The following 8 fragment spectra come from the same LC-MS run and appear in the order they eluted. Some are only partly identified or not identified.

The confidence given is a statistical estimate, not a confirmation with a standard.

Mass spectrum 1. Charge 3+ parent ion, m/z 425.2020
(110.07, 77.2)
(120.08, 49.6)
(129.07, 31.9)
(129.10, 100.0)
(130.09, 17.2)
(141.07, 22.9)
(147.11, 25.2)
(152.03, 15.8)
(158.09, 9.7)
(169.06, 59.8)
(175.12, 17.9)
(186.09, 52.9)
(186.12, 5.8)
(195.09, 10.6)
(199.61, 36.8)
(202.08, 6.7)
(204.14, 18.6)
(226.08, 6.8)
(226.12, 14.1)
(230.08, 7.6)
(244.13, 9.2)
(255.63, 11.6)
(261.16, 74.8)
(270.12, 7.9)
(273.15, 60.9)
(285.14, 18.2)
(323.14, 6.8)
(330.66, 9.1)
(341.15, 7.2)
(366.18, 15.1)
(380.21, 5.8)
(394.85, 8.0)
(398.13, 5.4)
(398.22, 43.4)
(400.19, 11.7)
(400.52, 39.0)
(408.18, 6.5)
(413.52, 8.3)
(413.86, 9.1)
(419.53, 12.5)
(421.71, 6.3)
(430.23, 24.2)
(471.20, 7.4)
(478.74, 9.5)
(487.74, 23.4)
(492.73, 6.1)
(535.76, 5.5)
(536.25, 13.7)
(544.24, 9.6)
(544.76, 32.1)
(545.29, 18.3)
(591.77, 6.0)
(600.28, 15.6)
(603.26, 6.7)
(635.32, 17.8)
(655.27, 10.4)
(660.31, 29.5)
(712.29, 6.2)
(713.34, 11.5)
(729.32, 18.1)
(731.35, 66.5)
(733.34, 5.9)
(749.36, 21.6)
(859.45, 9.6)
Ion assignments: 147.11 y1 +K; 204.14 y2 +G; 261.16 y3 +G; 398.22 y4 +H; 199.61 y4^2; 273.15 y5^2 +F; 660.31 y6 +D; 330.66 y6^2; 731.35 y7 +A; 366.18 y7^2; 859.45 y8 +K; 430.23 y8^2; 487.74 y9^2 +D; 544.76 y10^2 +N; 186.09 b2 +GQ; 729.32 b7; 129.10 y1-H2O; 130.09 y1-NH3; 186.12 y2-H2O; 244.13 y3-NH3; 380.21 y4-H2O; 713.34 y7-H2O; 421.71 y8-NH3^2; 478.74 y9-H2O^2; 535.76 y10-H2O^2; 536.25 y10-NH3^2; 600.28 y11-NH3^2; 169.06 b2-NH3; 398.13 b4-NH3; 712.29 b7-NH3; 158.09 a2; 419.53 parent-NH3^3; 195.09 internal-HG; 202.08 internal-ND-CO; 230.08 internal-ND; 285.14 internal-FH; 471.20 internal-ADFH; 110.07 immonium H; 120.08 immonium F
Peptide: GQNDKADFHGGK
Estimated confidence: confident

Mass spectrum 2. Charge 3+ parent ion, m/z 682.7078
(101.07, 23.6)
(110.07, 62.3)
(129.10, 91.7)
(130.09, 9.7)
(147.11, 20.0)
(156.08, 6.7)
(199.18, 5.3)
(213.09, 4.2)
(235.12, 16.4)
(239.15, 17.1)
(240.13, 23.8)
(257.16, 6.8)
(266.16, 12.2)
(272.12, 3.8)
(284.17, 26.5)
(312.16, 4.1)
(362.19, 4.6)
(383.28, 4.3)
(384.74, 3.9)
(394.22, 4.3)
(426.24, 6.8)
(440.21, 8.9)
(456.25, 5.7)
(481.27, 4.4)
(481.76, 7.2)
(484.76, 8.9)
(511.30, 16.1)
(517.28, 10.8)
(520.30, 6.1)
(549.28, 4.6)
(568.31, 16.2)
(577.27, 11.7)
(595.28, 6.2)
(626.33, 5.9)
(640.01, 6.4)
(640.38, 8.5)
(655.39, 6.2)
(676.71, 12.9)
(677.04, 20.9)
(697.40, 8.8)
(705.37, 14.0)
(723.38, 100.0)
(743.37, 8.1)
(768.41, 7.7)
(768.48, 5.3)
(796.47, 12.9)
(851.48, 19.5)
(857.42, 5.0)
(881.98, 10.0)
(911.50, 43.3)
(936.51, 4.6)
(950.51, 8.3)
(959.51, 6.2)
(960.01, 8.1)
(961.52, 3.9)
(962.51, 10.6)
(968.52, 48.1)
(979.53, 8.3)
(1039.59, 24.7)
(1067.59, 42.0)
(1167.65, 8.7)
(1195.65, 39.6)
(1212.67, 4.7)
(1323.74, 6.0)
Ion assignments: 147.11 y1 +K; 284.17 y2 +H; 511.30 y4 +VQ; 626.33 y5 +D; 723.38 y6 +P; 362.19 y6^2; 851.48 y7 +K; 426.24 y7^2; 979.53 y8 +Q; 568.31 y10^2 +GV; 383.28 b3 +LLR; 640.38 b5 +QE; 697.40 b6 +G; 796.47 b7 +V; 911.50 b8 +D; 456.25 b8^2; 968.52 b9 +G; 484.76 b9^2; 1067.59 b10 +V; 1195.65 b11 +Q; 1323.74 b12 +K; 768.41 b14^2 +PD; 881.98 b16^2 +VQ; 950.51 b17^2 +H; 129.10 y1-H2O; 130.09 y1-NH3; 266.16 y2-H2O; 394.22 y3-H2O; 705.37 y6-H2O; 961.52 y8-H2O; 962.51 y8-NH3; 481.27 y8-H2O^2; 481.76 y8-NH3^2; 199.18 a2; 768.48 a7; 1039.59 a10; 1167.65 a11; 676.71 parent-H2O^3; 677.04 parent-NH3^3; 213.09 internal-PD; 257.16 internal-QK; 272.12 internal-GVD; 312.16 internal-PDV; 440.21 internal-PDVQ; 577.27 internal-PDVQH; 101.07 immonium Q; 110.07 immonium H
Peptide: LLRQEGVDGVQKPDVQHK
Estimated confidence: confident

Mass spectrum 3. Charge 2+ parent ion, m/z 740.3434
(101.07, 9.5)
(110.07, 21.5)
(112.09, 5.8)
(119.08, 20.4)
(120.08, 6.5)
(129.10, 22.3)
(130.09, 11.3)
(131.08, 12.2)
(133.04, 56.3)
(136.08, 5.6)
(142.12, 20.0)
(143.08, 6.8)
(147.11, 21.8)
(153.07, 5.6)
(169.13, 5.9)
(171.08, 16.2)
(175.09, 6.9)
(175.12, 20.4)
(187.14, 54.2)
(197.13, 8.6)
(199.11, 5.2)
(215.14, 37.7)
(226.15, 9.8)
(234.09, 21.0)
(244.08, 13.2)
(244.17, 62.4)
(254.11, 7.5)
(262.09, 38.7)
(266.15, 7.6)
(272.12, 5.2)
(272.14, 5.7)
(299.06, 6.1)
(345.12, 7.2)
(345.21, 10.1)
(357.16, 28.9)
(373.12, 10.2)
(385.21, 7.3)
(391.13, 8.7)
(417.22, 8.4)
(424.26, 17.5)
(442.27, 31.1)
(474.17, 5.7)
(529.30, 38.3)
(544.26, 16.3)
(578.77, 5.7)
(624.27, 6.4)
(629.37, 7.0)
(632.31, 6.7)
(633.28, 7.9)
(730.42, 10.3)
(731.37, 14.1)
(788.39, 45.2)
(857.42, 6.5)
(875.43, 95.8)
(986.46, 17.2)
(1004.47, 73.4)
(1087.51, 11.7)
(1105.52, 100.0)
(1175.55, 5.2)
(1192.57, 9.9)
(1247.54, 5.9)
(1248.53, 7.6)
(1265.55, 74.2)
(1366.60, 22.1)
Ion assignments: 147.11 y1 +K; 244.17 y2 +P; 345.21 y3 +T; 442.27 y4 +P; 529.30 y5 +S; 731.37 y6 +W(ox); 788.39 y7 +G; 875.43 y8 +S; 1004.47 y9 +E; 1105.52 y10 +T; 1265.55 y11 +C(cam); 633.28 y11^2; 1366.60 y12 +T; 215.14 b2 +IT; 129.10 y1-H2O; 130.09 y1-NH3; 226.15 y2-H2O; 424.26 y4-H2O; 857.42 y8-H2O; 986.46 y9-H2O; 1087.51 y10-H2O; 544.26 y10-H2O^2; 1247.54 y11-H2O; 624.27 y11-H2O^2; 197.13 b2-H2O; 357.16 b3-H2O; 187.14 a2; 199.11 internal-PT; 234.09 internal-TC(cam)-CO; 244.08 internal-TC(cam)-H2O; 262.09 internal-TC(cam); 373.12 internal-C(cam)TE-H2O; 391.13 internal-C(cam)TE; 133.04 immonium C(cam); 1248.53 y11-H2O M+1
Peptide: ITC(cam)TESGW(ox)SPTPK
Estimated confidence: probable

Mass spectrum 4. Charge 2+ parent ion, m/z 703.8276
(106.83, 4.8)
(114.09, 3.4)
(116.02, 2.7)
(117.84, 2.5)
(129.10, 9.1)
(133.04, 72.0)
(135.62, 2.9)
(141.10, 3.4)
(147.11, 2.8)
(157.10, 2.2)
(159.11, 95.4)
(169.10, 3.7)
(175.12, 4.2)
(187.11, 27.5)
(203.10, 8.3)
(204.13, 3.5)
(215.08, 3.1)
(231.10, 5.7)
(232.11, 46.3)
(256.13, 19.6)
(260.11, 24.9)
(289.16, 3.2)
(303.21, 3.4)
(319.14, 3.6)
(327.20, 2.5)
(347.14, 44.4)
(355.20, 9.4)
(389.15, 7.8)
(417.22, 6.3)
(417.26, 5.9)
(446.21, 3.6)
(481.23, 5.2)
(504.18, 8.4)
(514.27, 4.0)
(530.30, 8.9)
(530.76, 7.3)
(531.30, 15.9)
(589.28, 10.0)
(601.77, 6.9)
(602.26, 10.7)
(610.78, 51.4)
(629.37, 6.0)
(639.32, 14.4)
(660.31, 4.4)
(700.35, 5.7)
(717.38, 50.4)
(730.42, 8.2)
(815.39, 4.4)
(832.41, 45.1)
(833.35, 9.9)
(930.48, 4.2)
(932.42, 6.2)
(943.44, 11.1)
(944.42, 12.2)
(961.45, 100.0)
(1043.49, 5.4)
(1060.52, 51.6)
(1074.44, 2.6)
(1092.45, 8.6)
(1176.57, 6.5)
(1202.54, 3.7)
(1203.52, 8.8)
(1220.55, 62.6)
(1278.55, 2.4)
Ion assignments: 147.11 y1 +K; 303.21 y2 +R; 417.26 y3 +N; 531.30 y4 +N; 717.38 y5 +W; 832.41 y6 +D; 961.45 y7 +E; 481.23 y7^2; 1060.52 y8 +V; 530.76 y8^2; 1220.55 y9 +C(cam); 610.78 y9^2; 660.31 y10^2 +V; 187.11 b2 +SV; 347.14 b3 +C(cam); 446.21 b4 +V; 129.10 y1-H2O; 514.27 y4-NH3; 700.35 y5-NH3; 943.44 y7-H2O; 944.42 y7-NH3; 1043.49 y8-NH3; 1202.54 y9-H2O; 1203.52 y9-NH3; 601.77 y9-H2O^2; 602.26 y9-NH3^2; 169.10 b2-H2O; 159.11 a2; 319.14 a3; 232.11 internal-VC(cam)-CO; 260.11 internal-VC(cam); 389.15 internal-C(cam)VE; 504.18 internal-C(cam)VED; 133.04 immonium C(cam)
Peptide: SVC(cam)VEDWNNRK
Estimated confidence: confident

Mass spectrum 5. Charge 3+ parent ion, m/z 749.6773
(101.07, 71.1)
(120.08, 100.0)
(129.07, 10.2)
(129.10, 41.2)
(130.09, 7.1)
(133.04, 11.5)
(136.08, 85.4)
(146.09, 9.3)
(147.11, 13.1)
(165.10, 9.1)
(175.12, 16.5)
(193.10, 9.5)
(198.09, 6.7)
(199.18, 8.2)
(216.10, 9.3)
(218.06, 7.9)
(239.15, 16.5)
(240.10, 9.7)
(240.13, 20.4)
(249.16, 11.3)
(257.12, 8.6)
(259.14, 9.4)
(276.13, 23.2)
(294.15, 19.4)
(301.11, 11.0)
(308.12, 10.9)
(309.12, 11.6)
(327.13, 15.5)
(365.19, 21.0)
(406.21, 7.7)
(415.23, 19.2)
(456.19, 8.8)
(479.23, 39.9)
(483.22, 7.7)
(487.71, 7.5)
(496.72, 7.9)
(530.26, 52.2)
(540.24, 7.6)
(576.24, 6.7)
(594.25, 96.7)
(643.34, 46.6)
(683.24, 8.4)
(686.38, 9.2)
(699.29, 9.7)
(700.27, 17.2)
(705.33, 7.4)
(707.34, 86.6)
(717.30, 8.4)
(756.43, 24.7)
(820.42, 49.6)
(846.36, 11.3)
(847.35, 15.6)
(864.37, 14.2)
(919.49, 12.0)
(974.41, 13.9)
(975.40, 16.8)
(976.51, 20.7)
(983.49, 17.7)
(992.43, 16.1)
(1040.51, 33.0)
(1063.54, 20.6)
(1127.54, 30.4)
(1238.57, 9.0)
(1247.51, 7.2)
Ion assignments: 147.11 y1 +K; 294.15 y2 +M(ox); 365.19 y3 +A; 479.23 y4 +N; 594.25 y5 +N(deam); 707.34 y6 +L; 820.42 y7 +L; 983.49 y8 +Y; 1040.51 y9 +G; 1127.54 y10 +S; 717.30 b6; 864.37 b7 +F; 992.43 b8 +Q; 496.72 b8^2; 129.10 y1-H2O; 130.09 y1-NH3; 415.23 y4-CH4SO; 530.26 y5-CH4SO; 643.34 y6-CH4SO; 756.43 y7-CH4SO; 919.49 y8-CH4SO; 976.51 y9-CH4SO; 1063.54 y10-CH4SO; 1238.57 y11-NH3; 239.15 b2-H2O; 240.13 b2-NH3; 120.08 b2-H2O^2; 483.22 b4-NH3; 540.24 b5-NH3; 699.29 b6-H2O; 700.27 b6-NH3; 846.36 b7-H2O; 847.35 b7-NH3; 974.41 b8-H2O; 975.40 b8-NH3; 487.71 b8-H2O^2; 1247.51 b11-NH3; 101.07 a1; 198.09 internal-QS-H2O; 216.10 internal-QS; 218.06 internal-GC(cam); 257.12 internal-QQ; 276.13 internal-FQ; 301.11 internal-ENG; 308.12 internal-SGY; 133.04 immonium C(cam); 136.08 immonium Y
Peptide: QKENGC(cam)FQQSGYLLN(deam)NAM(ox)K
Estimated confidence: probable

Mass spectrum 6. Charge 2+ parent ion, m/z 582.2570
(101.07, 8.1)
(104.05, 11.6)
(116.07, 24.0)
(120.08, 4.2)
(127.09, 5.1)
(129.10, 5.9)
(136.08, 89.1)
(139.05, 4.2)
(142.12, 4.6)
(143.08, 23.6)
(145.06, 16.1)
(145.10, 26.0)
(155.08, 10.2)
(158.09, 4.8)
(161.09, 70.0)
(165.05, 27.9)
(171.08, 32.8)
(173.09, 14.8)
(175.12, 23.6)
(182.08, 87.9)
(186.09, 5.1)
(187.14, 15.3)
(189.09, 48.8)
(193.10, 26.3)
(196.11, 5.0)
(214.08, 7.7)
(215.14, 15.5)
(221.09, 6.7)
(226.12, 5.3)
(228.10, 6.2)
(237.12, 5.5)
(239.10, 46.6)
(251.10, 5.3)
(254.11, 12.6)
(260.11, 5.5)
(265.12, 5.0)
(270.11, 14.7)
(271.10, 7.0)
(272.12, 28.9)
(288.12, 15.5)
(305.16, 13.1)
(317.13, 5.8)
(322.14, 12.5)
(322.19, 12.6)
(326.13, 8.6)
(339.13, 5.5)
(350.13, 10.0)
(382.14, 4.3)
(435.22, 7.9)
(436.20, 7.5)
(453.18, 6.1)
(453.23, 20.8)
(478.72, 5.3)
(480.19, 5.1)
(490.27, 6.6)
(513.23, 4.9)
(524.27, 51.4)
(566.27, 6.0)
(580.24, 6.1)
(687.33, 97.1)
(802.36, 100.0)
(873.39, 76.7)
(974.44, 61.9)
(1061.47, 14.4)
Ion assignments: 182.08 y1 +Y; 239.10 y2 +G; 326.13 y3 +S; 215.14 b2 +IT; 435.22 b4 +YG; 566.27 b5 +M; 221.09 y2-H2O; 580.24 y6-H2O; 187.14 a2; 317.13 internal-GMQ; 322.14 internal-TYG; 453.18 internal-TYGM; 480.19 internal-YGMQ; 101.07 immonium Q; 104.05 immonium M; 136.08 immonium Y
Peptide: ITYGMQGSSGY
Estimated confidence: confident

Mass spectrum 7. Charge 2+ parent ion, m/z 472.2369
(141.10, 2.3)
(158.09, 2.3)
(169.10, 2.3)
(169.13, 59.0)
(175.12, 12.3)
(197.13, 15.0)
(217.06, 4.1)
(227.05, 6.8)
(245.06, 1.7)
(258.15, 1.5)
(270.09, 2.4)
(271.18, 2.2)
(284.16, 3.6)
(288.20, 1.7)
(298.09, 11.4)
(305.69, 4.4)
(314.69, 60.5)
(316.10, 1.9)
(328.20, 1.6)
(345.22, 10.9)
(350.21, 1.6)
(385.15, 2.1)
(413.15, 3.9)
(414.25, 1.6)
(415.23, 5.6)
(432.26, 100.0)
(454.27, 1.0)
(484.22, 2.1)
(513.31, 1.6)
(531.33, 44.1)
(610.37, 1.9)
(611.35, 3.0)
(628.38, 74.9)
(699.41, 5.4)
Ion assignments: 175.12 y1 +R; 288.20 y2 +L; 345.22 y3 +G; 432.26 y4 +S; 531.33 y5 +V; 628.38 y6 +P; 314.69 y6^2; 699.41 y7 +A; 350.21 y7^2; 245.06 b2 +C(pyrocam)T; 316.10 b3 +A; 413.15 b4 +P; 158.09 y1-NH3; 271.18 y2-NH3; 328.20 y3-NH3; 414.25 y4-H2O; 415.23 y4-NH3; 513.31 y5-H2O; 610.37 y6-H2O; 611.35 y6-NH3; 305.69 y6-H2O^2; 227.05 b2-H2O; 298.09 b3-H2O; 217.06 a2; 385.15 a4; 141.10 internal-AP-CO; 169.10 internal-AP; 169.13 internal-PV-CO; 197.13 internal-PV; 258.15 internal-SGL; 284.16 internal-PVS; 454.27 internal-PVSGL
Peptide: C(pyrocam)TAPVSGLR
Estimated confidence: likely

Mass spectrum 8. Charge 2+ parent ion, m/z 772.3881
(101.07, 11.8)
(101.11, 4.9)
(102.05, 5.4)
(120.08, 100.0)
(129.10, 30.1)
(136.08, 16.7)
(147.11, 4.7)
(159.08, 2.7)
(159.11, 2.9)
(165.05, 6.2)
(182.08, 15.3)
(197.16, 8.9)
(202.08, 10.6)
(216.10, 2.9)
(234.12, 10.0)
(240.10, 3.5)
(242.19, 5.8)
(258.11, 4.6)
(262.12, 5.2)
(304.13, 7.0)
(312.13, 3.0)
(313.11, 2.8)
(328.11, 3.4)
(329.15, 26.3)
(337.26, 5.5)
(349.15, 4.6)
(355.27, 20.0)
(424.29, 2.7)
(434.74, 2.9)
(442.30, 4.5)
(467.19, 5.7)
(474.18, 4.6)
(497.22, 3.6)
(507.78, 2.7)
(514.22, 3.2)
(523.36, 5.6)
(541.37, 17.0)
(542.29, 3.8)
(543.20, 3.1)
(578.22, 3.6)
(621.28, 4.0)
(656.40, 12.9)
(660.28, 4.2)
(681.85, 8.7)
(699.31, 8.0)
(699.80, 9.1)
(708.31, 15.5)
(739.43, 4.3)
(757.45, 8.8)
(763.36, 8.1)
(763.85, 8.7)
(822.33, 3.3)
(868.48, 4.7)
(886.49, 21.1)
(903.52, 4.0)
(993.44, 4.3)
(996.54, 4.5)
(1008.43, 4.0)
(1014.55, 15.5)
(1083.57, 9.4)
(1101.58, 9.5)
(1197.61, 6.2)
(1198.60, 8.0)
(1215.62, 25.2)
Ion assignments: 182.08 y1 +Y; 329.15 y2 +F; 242.19 b2 +KL; 355.27 b3 +I; 442.30 b4 +S; 541.37 b5 +V; 656.40 b6 +D; 757.45 b7 +T; 886.49 b8 +E; 1014.55 b9 +Q; 507.78 b9^2; 1101.58 b10 +S; 1215.62 b11 +N; 681.85 b12^2 +F; 337.26 b3-H2O; 424.29 b4-H2O; 523.36 b5-H2O; 739.43 b7-H2O; 868.48 b8-H2O; 434.74 b8-H2O^2; 996.54 b9-H2O; 1083.57 b10-H2O; 542.29 b10-H2O^2; 1197.61 b11-H2O; 1198.60 b11-NH3; 101.11 a1; 202.08 internal-SN; 216.10 internal-QS; 234.12 internal-NF-CO; 240.10 internal-EQ-H2O; 258.11 internal-EQ; 262.12 internal-NF; 349.15 internal-SNF; 474.18 internal-DTEQ; 101.07 immonium Q; 102.05 immonium E; 120.08 immonium F; 136.08 immonium Y
Peptide: KLISVDTEQSNFY
Estimated confidence: confident

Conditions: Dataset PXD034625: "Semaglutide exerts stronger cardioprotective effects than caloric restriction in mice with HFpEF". Species sampled: Mus musculus. Proteins from plasma digested with trypsin, peptides fractionated offline (Dionex Ultimate 3000), separated by Easy-nLC 1200 and measured on Orbitrap Exploris 480 or Q Exactive HF; DDA library runs, DIA for samples. Conditions of this sample: material: blood plasma. Digestion of the proteins employed trypsin. Fragmented by HCD.